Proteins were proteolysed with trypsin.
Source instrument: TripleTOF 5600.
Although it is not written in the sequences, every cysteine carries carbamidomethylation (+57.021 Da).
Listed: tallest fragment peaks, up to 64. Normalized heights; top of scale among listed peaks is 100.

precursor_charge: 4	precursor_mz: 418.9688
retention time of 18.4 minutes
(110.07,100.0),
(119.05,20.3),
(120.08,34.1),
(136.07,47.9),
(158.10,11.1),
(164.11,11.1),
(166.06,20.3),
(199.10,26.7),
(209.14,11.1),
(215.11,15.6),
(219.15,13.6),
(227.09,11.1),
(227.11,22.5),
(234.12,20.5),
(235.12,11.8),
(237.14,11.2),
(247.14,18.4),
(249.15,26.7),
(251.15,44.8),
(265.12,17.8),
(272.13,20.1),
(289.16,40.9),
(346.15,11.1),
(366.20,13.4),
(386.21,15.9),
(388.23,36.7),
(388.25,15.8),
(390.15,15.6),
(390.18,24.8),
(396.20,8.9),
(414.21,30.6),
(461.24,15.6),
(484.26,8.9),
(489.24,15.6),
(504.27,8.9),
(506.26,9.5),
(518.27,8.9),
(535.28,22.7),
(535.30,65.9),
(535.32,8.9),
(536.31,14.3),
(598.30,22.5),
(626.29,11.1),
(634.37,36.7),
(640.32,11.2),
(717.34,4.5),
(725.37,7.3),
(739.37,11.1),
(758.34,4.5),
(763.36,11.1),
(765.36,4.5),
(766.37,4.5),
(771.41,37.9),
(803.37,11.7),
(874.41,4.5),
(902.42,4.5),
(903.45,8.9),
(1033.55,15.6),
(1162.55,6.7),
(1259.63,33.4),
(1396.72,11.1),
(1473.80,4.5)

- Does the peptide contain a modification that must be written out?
  Nope.

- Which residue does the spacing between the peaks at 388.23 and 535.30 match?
  The residue matching the gap of 147.07 is phenylalanine (F), residue mass 147.07.

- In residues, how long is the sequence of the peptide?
  A total of 14 residues.

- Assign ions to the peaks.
  imm(H) 110.07
imm(F) 120.08
imm(Y) 136.07
y2-NH3+ 215.11
VF-CO internal 219.15
VF internal 247.14
y3-NH3+ 272.13
y3+ 289.16
y7++ 386.21
y4+ 388.23
b3-H2O+ 396.20
b3+ 414.21
y5-NH3+ 518.27
y5+ 535.30
PEYVH internal 626.29
y6+ 634.37
b5+ 640.32
y7+ 771.41
b6+ 803.37
b7+ 902.42
y9+ 1033.55
y11+ 1259.63
y12+ 1396.72

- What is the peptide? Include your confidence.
  YIHPEYVHVFVGGR (0.99)

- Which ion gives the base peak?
  The ion imm(H) accounts for m/z 110.07: the immonium ion of histidine.

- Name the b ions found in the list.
  b3, b5, b6 and b7.

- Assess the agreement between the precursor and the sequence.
  Theoretical m/z 418.9703; mass error -3.6 ppm.